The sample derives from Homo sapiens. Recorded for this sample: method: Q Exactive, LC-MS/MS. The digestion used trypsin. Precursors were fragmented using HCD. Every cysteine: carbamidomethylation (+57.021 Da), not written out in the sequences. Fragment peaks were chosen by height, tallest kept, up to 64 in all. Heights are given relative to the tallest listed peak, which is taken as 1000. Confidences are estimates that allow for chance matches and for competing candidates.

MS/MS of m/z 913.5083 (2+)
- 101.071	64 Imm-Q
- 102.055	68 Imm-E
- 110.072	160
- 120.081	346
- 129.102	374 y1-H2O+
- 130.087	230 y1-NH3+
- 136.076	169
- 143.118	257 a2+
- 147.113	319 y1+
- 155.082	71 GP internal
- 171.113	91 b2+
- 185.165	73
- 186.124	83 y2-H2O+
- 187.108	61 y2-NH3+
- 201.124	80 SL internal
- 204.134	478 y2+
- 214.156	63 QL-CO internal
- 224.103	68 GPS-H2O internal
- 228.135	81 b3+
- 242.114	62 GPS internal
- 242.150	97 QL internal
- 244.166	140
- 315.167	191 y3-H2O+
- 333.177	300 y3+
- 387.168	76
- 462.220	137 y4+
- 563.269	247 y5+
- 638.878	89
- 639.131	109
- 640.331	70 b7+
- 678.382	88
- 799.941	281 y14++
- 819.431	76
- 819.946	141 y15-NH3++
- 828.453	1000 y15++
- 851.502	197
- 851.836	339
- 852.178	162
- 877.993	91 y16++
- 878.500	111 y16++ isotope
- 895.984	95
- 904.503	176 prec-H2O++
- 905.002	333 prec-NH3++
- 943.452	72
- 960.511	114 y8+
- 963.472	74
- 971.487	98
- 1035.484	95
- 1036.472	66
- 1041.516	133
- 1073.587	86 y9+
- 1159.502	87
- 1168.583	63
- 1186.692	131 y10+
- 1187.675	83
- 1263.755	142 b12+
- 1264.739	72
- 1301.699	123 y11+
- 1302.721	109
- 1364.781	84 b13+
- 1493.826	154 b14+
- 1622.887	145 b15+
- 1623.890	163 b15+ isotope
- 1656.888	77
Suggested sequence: AVGPSLDLLRQLTEEGK
Match confidence: secure
Molecular formula: C79H136N22O27; Calculated monoisotopic mass: 1824.9945 Da; Backbone bonds with an ion: 12 of 16; Protein's organism: Homo sapiens; Precursor neutral mass: 1825.002 Da; Residues whose order the peaks leave open: P4-L6, R10-L12